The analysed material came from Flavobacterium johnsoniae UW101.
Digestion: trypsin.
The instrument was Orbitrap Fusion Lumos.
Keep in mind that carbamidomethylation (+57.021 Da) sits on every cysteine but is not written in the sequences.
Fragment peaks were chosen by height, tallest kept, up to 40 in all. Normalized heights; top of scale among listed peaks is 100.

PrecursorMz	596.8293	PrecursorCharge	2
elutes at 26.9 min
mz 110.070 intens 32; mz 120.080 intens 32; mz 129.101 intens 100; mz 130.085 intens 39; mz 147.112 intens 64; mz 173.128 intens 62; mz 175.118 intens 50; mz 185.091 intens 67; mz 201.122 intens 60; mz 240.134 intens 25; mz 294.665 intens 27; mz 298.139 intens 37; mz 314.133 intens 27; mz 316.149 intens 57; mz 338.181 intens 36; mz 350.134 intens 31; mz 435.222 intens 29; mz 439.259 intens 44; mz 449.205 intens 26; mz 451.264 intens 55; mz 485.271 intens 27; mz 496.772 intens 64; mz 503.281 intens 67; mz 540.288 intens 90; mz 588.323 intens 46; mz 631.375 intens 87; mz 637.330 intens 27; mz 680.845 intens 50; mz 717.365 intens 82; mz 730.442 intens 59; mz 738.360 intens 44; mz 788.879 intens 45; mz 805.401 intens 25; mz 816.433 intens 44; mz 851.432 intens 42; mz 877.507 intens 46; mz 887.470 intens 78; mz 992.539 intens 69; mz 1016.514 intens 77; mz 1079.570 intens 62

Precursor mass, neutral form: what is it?
1191.644 Da, i.e. (m/z − 1.00728) × 2.

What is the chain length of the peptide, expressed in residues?
Peptide length = 10 residues.

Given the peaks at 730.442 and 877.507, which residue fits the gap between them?
Observed difference: 147.065. Matching residue: phenylalanine (F). Residue mass: 147.068.

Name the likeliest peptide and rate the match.
LSDFVKDQLK (confidence 0.99)

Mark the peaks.
147.112 [y1]; 503.281 [y4]; 631.375 [y5]; 730.442 [y6]; 877.507 [y7]; 439.259 [y7^2]; 992.539 [y8]; 496.772 [y8^2]; 1079.570 [y9]; 540.288 [y9^2]; 201.122 [b2]; 316.149 [b3]; 805.401 [b7]; 129.101 [y1-18]; 130.085 [y1-17]; 485.271 [y4-18]; 298.139 [b3-18]; 173.128 [a2]; 588.323 [prec-17^2]; 350.134 [int. SDF]; 120.080 [imm. F]

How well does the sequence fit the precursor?
The error is -4.9 ppm, given a calculated m/z of 596.8322.

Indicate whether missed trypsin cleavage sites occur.
After K6; 1 in total.

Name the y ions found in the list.
y1, y4, y5, y6, y7, y8 and y9.